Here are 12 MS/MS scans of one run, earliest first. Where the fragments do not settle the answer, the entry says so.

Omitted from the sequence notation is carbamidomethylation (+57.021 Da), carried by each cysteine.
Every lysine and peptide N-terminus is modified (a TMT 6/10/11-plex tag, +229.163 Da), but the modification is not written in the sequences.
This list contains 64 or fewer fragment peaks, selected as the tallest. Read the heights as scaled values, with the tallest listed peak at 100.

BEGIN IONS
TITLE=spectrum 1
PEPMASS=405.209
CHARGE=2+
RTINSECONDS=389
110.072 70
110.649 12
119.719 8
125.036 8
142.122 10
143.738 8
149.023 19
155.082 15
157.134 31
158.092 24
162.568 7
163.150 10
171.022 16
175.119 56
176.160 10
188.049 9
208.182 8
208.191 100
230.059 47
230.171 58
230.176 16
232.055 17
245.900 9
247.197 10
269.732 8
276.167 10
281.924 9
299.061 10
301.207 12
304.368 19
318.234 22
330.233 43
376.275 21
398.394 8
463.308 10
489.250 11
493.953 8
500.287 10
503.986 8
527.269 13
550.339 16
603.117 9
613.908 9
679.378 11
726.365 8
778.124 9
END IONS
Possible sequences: none found
Neutral mass: 808.403 Da

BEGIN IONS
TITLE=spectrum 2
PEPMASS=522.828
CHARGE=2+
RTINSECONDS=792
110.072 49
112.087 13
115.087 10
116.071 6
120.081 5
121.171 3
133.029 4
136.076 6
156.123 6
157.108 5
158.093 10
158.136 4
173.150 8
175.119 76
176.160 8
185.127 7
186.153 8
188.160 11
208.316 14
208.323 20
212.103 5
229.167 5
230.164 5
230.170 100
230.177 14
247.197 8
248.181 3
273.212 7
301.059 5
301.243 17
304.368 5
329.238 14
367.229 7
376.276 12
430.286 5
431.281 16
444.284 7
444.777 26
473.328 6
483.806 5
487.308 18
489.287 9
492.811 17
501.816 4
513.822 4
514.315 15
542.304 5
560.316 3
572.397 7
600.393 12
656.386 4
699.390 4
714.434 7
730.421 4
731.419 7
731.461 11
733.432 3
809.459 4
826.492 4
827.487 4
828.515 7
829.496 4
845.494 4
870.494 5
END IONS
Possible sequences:
* VTGLNRR (prob. 75%)
Neutral mass: 1043.641 Da
What each peak is: y1 = 175.119, b1 = 329.238, b2 = 430.286, b3 = 487.308, b4 = 600.393, b5 = 714.434, y1-H2O = 157.108, y1-NH3 = 158.093, y6-NH3 = 699.390, a1 = 301.243, a4 = 572.397, parent-H2O^2 = 513.822, parent-NH3^2 = 514.315, R-NH3 immonium = 112.087, intact tag = 230.170

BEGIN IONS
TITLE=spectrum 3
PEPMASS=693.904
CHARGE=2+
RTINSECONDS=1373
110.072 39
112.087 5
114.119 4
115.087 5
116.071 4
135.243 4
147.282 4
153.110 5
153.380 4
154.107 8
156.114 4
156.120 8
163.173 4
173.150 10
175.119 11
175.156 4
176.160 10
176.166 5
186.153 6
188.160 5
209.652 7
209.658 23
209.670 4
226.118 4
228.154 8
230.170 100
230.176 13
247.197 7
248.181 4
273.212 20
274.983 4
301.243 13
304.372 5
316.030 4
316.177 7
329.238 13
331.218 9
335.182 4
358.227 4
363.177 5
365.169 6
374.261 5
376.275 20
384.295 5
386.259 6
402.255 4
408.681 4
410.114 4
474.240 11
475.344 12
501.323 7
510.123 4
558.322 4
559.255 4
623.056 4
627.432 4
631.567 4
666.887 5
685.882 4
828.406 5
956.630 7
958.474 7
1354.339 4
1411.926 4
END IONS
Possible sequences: none found
Neutral mass: 1385.793 Da

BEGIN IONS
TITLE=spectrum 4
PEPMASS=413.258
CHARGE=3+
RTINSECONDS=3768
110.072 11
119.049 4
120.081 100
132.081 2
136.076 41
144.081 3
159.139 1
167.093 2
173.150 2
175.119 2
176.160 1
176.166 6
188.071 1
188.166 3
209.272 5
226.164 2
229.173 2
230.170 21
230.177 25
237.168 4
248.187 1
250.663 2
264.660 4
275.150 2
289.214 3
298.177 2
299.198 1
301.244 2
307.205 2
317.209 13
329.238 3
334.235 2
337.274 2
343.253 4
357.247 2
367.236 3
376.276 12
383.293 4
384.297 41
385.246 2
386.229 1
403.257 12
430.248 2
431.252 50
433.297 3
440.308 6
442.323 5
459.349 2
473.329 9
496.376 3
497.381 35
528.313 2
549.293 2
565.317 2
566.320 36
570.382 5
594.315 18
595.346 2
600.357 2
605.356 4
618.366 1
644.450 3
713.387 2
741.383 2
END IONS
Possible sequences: not identified
Neutral mass: 1236.752 Da

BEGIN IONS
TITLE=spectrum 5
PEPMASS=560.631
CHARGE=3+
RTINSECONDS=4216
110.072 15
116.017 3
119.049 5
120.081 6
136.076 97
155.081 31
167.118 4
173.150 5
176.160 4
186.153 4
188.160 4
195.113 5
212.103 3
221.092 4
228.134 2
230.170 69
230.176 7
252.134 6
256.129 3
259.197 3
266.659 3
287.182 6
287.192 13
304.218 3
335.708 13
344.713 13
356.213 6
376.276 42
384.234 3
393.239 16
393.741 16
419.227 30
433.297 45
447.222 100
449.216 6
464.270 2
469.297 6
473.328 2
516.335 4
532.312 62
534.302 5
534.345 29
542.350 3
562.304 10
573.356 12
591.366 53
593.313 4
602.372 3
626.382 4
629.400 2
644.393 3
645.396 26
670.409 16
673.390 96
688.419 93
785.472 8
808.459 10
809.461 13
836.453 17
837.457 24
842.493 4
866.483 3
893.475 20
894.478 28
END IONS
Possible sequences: unassigned
Neutral mass: 1678.871 Da
A peptide near this m/z would explain some peaks: GCLLYGPPGTGK [z=3] - y1 = 376.276, y2 = 433.297, b2 = 447.222, y3 = 534.345, y4 = 591.366, b4 = 673.390, y5 = 688.419, y6 = 785.472, b5 = 836.453, y7 = 842.493, b6 = 893.475

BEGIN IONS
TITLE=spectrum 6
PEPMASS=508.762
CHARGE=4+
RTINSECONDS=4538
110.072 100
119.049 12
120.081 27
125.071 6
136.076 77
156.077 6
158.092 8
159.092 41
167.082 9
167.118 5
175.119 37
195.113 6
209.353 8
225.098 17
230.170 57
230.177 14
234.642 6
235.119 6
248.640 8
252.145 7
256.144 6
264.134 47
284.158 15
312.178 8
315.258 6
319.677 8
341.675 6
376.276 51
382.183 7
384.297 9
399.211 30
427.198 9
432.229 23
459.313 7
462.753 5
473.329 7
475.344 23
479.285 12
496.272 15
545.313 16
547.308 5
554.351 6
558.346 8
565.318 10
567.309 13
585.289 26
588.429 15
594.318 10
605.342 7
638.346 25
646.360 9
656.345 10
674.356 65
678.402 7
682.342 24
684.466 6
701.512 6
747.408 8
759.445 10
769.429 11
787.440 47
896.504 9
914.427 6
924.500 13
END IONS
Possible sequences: not identified
Neutral mass: 2031.019 Da

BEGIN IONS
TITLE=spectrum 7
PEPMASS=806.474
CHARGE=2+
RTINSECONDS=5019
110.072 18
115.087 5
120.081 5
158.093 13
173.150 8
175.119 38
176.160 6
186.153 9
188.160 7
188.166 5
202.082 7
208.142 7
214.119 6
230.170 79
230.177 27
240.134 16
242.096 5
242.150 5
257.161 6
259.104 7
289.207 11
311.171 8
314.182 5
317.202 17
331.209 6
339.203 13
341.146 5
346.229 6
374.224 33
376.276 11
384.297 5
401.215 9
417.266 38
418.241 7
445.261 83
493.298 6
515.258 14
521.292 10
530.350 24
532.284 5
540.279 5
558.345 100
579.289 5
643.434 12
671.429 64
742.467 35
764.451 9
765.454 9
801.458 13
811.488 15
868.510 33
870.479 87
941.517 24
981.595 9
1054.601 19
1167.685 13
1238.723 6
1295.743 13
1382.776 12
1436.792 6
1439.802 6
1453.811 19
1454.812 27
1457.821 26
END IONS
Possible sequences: no confident match
Neutral mass: 1610.933 Da

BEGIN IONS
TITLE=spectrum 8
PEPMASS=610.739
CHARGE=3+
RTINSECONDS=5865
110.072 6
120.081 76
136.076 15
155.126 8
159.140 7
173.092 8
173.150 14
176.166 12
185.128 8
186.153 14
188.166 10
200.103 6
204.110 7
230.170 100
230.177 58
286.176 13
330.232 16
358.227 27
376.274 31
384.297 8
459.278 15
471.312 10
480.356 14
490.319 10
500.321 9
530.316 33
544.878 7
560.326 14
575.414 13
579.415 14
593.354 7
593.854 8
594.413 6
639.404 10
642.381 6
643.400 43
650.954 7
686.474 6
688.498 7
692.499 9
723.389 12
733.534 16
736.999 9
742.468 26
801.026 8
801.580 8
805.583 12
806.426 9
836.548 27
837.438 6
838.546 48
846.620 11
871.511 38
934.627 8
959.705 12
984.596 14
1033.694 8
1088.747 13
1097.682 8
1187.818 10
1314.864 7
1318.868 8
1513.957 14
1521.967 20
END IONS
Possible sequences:
* QTPSKPKK (prob. 40%)
Neutral mass: 1829.195 Da
What each peak is: y1 = 376.274, y2 = 733.534, y6^2 = 686.474, y7^2 = 736.999, b1 = 358.227, b2 = 459.278, b6 = 1097.682, a1 = 330.232, intact tag = 230.170

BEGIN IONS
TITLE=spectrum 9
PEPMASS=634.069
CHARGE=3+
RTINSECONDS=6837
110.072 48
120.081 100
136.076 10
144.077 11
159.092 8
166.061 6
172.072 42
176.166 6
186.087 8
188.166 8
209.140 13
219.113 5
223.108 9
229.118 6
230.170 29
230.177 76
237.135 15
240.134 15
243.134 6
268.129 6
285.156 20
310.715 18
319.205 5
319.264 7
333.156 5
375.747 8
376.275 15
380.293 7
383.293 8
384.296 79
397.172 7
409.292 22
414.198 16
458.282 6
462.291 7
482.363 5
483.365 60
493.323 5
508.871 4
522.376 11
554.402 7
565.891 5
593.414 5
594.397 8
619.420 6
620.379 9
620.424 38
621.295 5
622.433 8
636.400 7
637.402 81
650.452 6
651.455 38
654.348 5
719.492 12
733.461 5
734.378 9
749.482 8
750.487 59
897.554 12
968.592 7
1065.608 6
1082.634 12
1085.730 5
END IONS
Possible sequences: no reliable match
Neutral mass: 1899.185 Da

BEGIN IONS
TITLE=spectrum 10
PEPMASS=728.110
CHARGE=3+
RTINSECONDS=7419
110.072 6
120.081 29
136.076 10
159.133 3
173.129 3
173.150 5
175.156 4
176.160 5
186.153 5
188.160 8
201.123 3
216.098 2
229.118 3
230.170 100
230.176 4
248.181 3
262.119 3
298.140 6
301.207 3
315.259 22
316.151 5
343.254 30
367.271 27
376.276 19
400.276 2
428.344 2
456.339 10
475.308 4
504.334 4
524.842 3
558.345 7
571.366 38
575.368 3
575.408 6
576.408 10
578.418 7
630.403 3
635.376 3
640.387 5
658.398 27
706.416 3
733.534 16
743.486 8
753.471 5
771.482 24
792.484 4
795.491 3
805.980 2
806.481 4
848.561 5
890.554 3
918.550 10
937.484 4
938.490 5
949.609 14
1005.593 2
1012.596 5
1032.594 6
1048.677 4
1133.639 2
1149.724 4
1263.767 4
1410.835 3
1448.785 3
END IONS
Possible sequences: not identified
Neutral mass: 2181.308 Da
A peptide near this m/z would explain some peaks: IIDSLFNTVTDKK [z=3] - y1 = 376.276, b2 = 456.339, b3 = 571.366, b4 = 658.398, y2 = 733.534, b5 = 771.482, y3 = 848.561, b6 = 918.550, y4 = 949.609, b7 = 1032.594, y5 = 1048.677, b8 = 1133.639, y6 = 1149.724, y7 = 1263.767, y8 = 1410.835, b11 = 1448.785

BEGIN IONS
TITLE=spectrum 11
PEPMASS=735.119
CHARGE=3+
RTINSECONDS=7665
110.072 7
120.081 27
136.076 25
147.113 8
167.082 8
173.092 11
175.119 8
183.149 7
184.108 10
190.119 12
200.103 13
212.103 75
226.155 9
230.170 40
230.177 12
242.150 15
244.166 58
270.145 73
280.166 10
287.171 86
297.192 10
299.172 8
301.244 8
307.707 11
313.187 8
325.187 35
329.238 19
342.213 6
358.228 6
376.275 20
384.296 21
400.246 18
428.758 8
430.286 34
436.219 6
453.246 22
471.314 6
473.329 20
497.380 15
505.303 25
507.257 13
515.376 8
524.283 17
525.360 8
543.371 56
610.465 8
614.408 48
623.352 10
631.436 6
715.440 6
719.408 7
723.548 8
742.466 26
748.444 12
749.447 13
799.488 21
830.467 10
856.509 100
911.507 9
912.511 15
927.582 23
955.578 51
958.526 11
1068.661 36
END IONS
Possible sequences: no reliable match
Neutral mass: 2202.335 Da

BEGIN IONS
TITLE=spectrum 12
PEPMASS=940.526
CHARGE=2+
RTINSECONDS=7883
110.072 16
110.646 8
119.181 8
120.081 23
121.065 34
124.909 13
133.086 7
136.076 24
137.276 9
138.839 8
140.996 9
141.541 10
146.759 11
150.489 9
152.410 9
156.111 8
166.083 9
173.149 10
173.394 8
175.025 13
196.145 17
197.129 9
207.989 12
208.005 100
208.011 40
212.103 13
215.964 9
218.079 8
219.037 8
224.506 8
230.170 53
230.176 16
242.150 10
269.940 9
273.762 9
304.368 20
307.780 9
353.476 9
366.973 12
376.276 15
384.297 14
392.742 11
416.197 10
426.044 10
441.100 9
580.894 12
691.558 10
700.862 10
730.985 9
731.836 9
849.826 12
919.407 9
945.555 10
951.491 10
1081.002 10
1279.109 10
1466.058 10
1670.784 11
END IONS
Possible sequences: no reliable match
Neutral mass: 1879.037 Da

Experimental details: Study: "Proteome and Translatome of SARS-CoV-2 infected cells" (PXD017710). The analysed material came from Homo sapiens. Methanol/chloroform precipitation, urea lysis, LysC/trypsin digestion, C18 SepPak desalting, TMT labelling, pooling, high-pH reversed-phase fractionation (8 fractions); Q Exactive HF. Recorded for this sample: run type: fraction series; material: cells; fraction: 7. The enzyme used for digestion was trypsin. Recorded with HCD fragmentation (instrument: Q Exactive HF).